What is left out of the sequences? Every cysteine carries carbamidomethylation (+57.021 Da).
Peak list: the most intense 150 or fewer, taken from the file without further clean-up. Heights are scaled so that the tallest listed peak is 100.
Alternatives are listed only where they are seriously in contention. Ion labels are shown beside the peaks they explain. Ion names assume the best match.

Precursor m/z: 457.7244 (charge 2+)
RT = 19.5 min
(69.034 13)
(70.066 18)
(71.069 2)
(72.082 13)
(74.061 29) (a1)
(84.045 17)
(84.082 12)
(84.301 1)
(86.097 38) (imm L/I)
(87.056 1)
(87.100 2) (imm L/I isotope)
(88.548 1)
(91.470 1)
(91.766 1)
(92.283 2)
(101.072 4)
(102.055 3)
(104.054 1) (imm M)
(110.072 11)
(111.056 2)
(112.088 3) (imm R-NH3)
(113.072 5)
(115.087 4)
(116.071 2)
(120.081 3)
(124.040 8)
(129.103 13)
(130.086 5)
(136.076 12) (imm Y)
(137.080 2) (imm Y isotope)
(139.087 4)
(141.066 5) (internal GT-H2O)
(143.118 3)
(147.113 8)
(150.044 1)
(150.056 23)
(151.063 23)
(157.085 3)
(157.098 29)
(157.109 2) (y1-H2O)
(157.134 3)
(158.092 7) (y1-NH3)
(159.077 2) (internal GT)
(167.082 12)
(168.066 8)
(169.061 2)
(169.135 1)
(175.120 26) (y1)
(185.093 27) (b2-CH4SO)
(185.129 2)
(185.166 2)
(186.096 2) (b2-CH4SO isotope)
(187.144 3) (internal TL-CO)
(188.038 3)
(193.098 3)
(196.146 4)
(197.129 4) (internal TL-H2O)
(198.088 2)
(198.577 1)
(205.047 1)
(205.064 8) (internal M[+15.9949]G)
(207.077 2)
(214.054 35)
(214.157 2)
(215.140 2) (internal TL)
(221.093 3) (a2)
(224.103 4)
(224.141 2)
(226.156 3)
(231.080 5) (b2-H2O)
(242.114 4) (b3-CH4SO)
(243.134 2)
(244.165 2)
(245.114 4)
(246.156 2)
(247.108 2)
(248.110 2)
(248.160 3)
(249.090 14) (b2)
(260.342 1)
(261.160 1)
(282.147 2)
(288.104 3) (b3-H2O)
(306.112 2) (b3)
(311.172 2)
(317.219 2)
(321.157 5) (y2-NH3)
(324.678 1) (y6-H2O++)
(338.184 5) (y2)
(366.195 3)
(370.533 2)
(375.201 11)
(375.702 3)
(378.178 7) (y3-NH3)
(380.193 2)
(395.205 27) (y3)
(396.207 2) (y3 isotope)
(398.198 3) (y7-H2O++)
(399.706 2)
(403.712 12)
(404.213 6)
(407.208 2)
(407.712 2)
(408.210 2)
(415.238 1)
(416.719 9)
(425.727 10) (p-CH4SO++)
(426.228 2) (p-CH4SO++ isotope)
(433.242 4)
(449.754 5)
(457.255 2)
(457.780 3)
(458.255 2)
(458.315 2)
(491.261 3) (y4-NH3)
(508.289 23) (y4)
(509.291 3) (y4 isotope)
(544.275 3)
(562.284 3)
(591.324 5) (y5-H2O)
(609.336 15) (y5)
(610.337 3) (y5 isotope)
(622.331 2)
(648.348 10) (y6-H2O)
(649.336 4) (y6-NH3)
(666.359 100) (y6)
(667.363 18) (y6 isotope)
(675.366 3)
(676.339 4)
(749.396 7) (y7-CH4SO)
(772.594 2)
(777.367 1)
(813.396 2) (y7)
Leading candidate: TM[+15.9949]GTLGYR (prob. 99%)
Modifications: oxidation on M2 | Formula: C38H63N11O13S | Precursor mass error: +1.6 ppm | Share of listed intensity explained: 51% | Bond coverage: 7 of 7 | Protein match: Transposase Tc1-like domain-containing protein (FUG_LOCUS18651, A0A2H3H1X8) | Position in protein: 117-124 | Organism: Gibberella zeae | Precursor neutral mass: 913.434 Da | Residues the ladder does not order: none

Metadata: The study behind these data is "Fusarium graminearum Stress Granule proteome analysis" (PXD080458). Sample origin: Fusarium graminearum. Recorded for this sample: extract: stress granule-enriched fraction. enzyme=trypsin. The spectra were recorded on Q Exactive.